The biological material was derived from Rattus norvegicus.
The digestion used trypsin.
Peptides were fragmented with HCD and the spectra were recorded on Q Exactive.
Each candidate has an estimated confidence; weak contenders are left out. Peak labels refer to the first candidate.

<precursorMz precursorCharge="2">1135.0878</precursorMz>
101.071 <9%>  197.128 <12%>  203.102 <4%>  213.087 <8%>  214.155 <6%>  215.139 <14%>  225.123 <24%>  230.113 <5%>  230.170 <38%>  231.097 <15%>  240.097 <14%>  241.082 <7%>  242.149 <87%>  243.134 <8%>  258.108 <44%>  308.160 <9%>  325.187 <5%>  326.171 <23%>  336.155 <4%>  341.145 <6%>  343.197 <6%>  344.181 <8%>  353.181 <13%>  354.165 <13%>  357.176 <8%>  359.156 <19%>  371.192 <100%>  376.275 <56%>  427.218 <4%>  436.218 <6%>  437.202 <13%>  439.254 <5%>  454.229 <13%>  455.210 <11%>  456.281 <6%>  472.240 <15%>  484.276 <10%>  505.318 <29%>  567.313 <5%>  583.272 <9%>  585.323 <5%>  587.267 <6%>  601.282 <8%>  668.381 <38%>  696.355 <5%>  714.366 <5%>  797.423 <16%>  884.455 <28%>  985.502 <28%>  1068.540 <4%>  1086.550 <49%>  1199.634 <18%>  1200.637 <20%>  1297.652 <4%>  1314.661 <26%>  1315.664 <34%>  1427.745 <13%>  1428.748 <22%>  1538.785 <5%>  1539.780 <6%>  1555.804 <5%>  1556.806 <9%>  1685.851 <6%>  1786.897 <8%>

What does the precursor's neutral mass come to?
2268.161 Da; that is (m/z − 1.00728) times 2.

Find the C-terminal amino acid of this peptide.
Lysine [K].

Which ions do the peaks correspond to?
mz,ion
376.28,y(1) +K[TMT6plex]
505.32,y(2) +E
668.38,y(3) +Y
797.42,y(4) +E
884.46,y(5) +S
985.50,y(6) +T
1086.55,y(7) +T
1199.63,y(8) +I
1314.66,y(9) +D
1427.75,y(10) +L
1555.80,y(11) +Q
242.15,b(2) +IQ
371.19,b(3) +E
484.28,b(4) +I
585.32,b(5) +T
714.37,b(6) +E
1068.54,y(7)-H2O
1538.79,y(11)-NH3
225.12,b(2)-NH3
353.18,b(3)-H2O
354.17,b(3)-NH3
567.31,b(5)-H2O
696.36,b(6)-H2O
214.16,a(2)
343.20,a(3)
456.28,a(4)
197.13,int(IT-H2O)
203.10,int(TT)
213.09,int(TE-H2O)
215.14,int(IT)
230.11,int(QE-CO)
231.10,int(TE)
240.10,int(QE-H2O)
243.13,int(EI)
258.11,int(QE)
326.17,int(EIT-H2O)
341.15,int(TEQ-H2O)
344.18,int(EIT)
357.18,int(QLD)
359.16,int(TEQ)
472.24,int(QEIT)
101.07,Imm-Q
230.17,tag ion
1200.64,y(8) iso1
1315.66,y(9) iso1
1428.75,y(10) iso1
1539.78,y(11)-NH3 iso1

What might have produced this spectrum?
IQEITEQLDITTSEYEK[TMT6plex] [99%]

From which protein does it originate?
60 kDa heat shock protein, mitochondrial (Hspd1, P63039), residues 371 to 387; number of other genes with the same peptide: 1.